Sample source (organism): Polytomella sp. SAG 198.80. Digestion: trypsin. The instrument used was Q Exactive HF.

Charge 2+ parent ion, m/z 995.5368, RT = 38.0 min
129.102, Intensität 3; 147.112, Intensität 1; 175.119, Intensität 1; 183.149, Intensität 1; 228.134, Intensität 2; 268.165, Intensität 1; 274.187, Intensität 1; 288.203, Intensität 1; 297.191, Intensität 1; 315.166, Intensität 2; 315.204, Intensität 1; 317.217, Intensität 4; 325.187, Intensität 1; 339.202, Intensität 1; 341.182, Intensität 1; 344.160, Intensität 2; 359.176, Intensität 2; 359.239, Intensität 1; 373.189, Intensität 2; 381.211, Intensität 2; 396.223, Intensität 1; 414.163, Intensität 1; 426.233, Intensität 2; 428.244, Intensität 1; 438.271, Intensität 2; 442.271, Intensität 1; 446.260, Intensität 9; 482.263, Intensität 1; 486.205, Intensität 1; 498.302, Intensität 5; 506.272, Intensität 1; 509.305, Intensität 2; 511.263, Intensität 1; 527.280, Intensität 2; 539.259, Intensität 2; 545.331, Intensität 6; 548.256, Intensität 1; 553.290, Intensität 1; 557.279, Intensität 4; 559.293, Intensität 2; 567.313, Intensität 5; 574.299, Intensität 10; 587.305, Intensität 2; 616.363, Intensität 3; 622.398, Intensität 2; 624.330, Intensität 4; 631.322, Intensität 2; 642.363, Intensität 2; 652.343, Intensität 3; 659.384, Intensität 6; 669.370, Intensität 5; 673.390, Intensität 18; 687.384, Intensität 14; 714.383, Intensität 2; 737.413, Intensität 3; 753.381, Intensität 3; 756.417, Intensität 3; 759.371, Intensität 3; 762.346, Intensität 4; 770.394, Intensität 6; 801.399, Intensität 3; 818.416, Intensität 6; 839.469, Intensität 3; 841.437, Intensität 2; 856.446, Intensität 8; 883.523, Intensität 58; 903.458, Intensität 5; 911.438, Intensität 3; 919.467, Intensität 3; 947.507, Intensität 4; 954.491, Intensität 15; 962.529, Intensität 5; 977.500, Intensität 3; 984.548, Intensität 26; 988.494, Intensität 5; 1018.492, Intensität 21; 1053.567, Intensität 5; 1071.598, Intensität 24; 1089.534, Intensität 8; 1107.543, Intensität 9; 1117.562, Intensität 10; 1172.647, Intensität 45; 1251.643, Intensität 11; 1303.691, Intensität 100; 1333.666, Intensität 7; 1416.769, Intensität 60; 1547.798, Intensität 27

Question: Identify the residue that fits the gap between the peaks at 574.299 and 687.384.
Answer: Gap of 113.085 observed, consistent with residue mass 113.084 for leucine or isoleucine (L/I).

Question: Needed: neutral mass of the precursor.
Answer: 1989.059 Da, from (m/z − 1.00728) × 2.

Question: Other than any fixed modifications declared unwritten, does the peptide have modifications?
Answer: No, there is none to report.

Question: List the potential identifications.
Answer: KSVQMIMTSTPIGAVEGLK, probability 99%

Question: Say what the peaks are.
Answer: 129.10 y1-H2O; 147.11 y1; 228.13 internal VQ; 268.17 internal PIG; 297.19 b3-H2O; 315.17 internal SVQ; 315.20 b3; 317.22 y3; 339.20 internal PIGA; 359.18 internal VQM; 373.19 internal QMI; 426.23 b4-NH3; 428.24 y4-H2O; 438.27 internal PIGAV; 442.27 y9(2+); 446.26 y4; 545.33 y5; 557.28 b5-NH3; 567.31 internal PIGAVE; 574.30 b5; 616.36 y6; 652.34 y13(2+); 659.38 a6; 669.37 b6-H2O; 673.39 y7; 687.38 b6; 714.38 b14-H2O(2+); 801.40 b7-NH3; 818.42 b7; 883.52 y9; 919.47 b8; 988.49 b9-H2O; 1071.60 y11; 1089.53 b10-H2O; 1107.54 b10; 1172.65 y12; 1303.69 y13; 1416.77 y14; 1547.80 y15